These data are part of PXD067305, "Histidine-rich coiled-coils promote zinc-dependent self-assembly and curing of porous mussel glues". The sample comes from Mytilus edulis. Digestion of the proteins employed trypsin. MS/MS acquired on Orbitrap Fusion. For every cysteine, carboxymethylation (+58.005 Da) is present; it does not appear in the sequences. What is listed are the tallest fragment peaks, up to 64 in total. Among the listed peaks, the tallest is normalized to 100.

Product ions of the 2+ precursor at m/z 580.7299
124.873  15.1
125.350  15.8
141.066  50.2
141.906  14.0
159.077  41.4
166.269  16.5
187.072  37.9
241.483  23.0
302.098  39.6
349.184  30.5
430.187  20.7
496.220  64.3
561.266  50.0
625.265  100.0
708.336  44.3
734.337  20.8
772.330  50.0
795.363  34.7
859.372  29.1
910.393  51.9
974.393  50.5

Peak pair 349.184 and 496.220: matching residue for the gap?
With a residue mass of 147.035, methionine (M) with oxidation matches the gap of 147.036.

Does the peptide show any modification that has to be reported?
Yes. On the peptide: oxidation on M7.

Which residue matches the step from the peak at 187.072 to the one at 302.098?
Observed difference: 115.026. Matching residue: aspartate (D). Residue mass: 115.027.

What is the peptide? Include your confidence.
ADDSFEM[Oxidation]SSR [confident, 99%]

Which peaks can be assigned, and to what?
{"a2": 159.077, "b2": 187.072, "b3": 302.098, "y3": 349.184, "y7++": 430.187, "y4": 496.220, "y5-CH4SO": 561.266, "y5": 625.265, "y6-CH4SO": 708.336, "y6": 772.330, "y7-CH4SO": 795.363, "y7": 859.372, "y8-CH4SO": 910.393, "y8": 974.393}